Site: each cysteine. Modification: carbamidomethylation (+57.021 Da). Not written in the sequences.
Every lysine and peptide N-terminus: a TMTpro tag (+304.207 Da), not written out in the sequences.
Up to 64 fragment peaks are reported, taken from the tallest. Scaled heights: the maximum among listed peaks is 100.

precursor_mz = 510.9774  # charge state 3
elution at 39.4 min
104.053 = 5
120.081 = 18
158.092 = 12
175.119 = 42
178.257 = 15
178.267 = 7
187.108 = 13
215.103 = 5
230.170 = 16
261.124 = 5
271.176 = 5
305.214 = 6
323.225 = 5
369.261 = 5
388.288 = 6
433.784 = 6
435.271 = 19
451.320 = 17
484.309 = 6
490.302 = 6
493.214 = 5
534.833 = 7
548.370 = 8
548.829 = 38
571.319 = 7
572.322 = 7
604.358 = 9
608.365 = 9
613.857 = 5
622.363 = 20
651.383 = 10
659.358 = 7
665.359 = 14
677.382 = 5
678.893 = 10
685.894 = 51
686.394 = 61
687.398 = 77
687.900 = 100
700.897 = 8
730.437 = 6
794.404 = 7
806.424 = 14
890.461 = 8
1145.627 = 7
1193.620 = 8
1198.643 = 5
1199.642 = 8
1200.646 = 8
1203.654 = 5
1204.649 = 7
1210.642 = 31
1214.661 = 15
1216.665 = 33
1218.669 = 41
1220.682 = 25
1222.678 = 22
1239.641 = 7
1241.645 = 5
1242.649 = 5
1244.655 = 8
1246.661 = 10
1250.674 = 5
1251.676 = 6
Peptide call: KETEFLR, 0.99
Molecular formula: C57[13C]14H117N13[15N]4O19
Monoisotopic mass: 1529.9063 Da
Mass error: +2.7 ppm
Explained intensity: 20%
Backbone bonds with an ion: 6 of 6
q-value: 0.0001
What each peak is:
175.119  y1
435.271  y3
665.359  y5
794.404  y6
369.261  b1 2+
433.784  b2 2+
484.309  b3 2+
548.829  b4 2+
622.363  b5 2+
158.092  y1-NH3
271.176  y2-NH3
120.081  imm. F
305.214  tag ion

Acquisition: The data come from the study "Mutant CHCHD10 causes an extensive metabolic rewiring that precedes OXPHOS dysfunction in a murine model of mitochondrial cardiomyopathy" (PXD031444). Taxonomy: Mus musculus. Experimental condition: material: heart. The peptides come from proteins digested with trypsin. Setup: Orbitrap Fusion Lumos, HCD.